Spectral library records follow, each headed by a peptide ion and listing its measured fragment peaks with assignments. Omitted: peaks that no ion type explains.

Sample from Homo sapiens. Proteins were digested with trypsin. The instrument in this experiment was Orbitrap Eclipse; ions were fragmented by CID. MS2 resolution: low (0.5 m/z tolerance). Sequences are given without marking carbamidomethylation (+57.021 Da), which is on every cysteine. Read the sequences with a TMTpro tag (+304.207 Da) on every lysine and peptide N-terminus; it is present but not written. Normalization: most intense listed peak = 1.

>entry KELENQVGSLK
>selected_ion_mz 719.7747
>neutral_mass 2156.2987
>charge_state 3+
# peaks
451.37, 0.29 [y1]
452.27, 0.06 [y1 isotope]
490.51, 0.07 [b3++]
555.01, 0.22 [b4++]
564.43, 0.11 [y2]
612.03, 0.25 [b5++]
651.52, 0.16 [y3]
652.47, 0.06 [y3 isotope]
676.07, 1.00 [b6++]
690.53, 0.06 [y4-H2O]
708.47, 0.52 [y4]
754.12, 0.29 [b8++]
788.63, 0.13 [b9-H2O++]
797.65, 0.20 [b9++]
807.58, 0.21 [y5]
808.52, 0.08 [y5 isotope]
845.17, 0.16 [b10-H2O++]
854.24, 0.17 [b10++]
935.67, 0.10 [y6]
1049.70, 0.06 [y7]
//
Confidence: confident, 99%

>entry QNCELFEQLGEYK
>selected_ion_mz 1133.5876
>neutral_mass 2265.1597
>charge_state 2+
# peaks
451.42, 0.56 [y1]
614.38, 0.53 [y2]
800.46, 1.00 [y4]
801.47, 0.45 [y4 isotope]
836.41, 0.63 [b4]
913.68, 0.57 [y5]
949.47, 0.55 [b5]
1024.57, 0.63 [y6-NH3]
1041.71, 0.45 [y6]
1096.65, 0.48 [b6]
1097.65, 0.42 [b6 isotope]
1225.58, 0.68 [b7]
1226.59, 0.47 [b7 isotope]
1317.77, 0.53 [y8]
1318.65, 0.49 [y8 isotope]
1335.60, 0.44 [b8-H2O]
1353.67, 0.60 [b8]
1430.98, 0.42 [y9]
1466.87, 0.59 [b9]
1467.75, 0.46 [b9 isotope]
//
Confidence: confident, 99%

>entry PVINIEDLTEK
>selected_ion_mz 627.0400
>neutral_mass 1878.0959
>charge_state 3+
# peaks
421.33, 0.10 [b5++]
451.31, 0.73 [y1]
452.32, 0.11 [y1 isotope]
485.97, 0.09 [b6++]
501.48, 0.04 [b2]
543.39, 0.29 [b7++]
580.39, 0.43 [y2]
581.37, 0.10 [y2 isotope]
599.77, 0.59 [b8++]
614.39, 0.12 [b3]
641.56, 0.25 [b9-H2O++]
650.51, 0.64 [b9++]
663.52, 0.05 [y3-H2O]
681.44, 0.28 [y3]
682.47, 0.06 [y3 isotope]
705.98, 1.00 [b10-H2O++]
711.45, 0.04 [b4-NH3]
714.78, 0.08 [b10++]
728.58, 0.09 [b4]
841.57, 0.05 [b5]
970.69, 0.05 [b6]
1085.65, 0.08 [b7]
//
Confidence: confident, 99%

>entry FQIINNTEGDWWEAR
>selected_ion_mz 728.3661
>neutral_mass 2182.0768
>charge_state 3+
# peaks
375.27, 0.28 [y3]
451.33, 0.77 [y7-H2O++]
561.30, 0.32 [y4]
568.32, 1.00 [b7++]
580.31, 0.26 [b2]
689.42, 0.28 [y11++]
693.40, 0.95 [b3]
747.37, 0.22 [y5]
806.57, 0.61 [b4]
807.73, 0.24 [b4 isotope]
812.11, 0.52 [b11++]
919.40, 0.91 [y7]
969.69, 0.24 [b13++]
1005.16, 0.29 [b14++]
1034.58, 0.21 [b6]
1048.47, 0.47 [y8]
//
Confidence: confident, 99%